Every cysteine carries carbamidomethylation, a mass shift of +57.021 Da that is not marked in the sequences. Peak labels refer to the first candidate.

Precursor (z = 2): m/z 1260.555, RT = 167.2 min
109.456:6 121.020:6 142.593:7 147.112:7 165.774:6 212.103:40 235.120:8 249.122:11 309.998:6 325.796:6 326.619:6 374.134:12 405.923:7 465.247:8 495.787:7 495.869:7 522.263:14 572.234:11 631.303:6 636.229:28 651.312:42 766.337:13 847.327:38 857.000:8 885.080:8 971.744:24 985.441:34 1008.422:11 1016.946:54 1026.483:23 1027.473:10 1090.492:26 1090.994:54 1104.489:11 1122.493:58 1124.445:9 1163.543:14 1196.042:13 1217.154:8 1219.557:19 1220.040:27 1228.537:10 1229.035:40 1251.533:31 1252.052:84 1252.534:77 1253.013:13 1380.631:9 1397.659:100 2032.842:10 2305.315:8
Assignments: y1 = 147.112; PN internal = 212.103; PH internal = 235.120; a2 = 249.122; y4 = 465.247; y5 = 522.263; PEM[+15.9949]FD internal = 636.229; y6 = 651.312; y7 = 766.337; b8 = 1008.422; y17++ = 1016.946; y9 = 1026.483; y19-CH4SO++ = 1090.492; y19-CH4SO++ 13C = 1090.994; y19++ = 1122.493; y10 = 1163.543; y20++ = 1196.042; precursor-H2O++ = 1251.533; precursor-NH3++ = 1252.052; y12-NH3 = 1380.631; y12 = 1397.659
Match: EFPNPEM[+15.9949]FDPHHFLDEGGNFK
How sure: 0.99
PTMs: oxidation on M7 | Theoretical neutral mass: 2519.0852 Da | Protein: Cytochrome P450 2C9 (CYP2C9, P11712) | Protein's organism: Homo sapiens | Measured neutral mass: 2519.095 Da

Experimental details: The biological material was derived from Homo sapiens. Conditions of this sample: method: Q Exactive, LC-MS/MS. Digest: trypsin. Fragmentation by HCD.